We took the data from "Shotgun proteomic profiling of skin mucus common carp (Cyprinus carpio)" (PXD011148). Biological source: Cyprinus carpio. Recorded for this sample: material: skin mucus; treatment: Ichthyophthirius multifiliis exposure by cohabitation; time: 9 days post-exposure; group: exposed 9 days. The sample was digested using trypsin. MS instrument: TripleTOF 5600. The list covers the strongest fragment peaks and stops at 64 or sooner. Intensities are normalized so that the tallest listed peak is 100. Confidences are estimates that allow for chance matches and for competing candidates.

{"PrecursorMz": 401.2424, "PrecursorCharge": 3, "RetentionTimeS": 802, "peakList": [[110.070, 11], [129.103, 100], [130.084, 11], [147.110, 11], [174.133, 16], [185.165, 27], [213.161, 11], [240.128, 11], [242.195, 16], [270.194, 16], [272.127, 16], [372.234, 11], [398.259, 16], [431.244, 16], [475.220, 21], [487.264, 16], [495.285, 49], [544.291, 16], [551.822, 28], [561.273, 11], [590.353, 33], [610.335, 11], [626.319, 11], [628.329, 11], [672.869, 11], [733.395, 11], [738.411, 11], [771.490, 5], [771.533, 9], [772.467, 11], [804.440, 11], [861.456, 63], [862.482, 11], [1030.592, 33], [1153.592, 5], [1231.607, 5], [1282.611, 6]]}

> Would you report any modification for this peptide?
No modifications to list.

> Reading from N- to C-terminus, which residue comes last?
Lysine (K)

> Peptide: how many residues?
Its length is 11 residues.

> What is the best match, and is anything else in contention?
VLKGDVDKLSK
Probability correct: 99%
Not ruled out: n/a

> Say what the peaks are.
129.103 y1-H2O, 130.084 y1-NH3, 147.110 y1, 185.165 a2, 213.161 b2, 431.244 y8++, 495.285 y9++, 551.822 y10++, 590.353 y5, 804.440 y7, 861.456 y8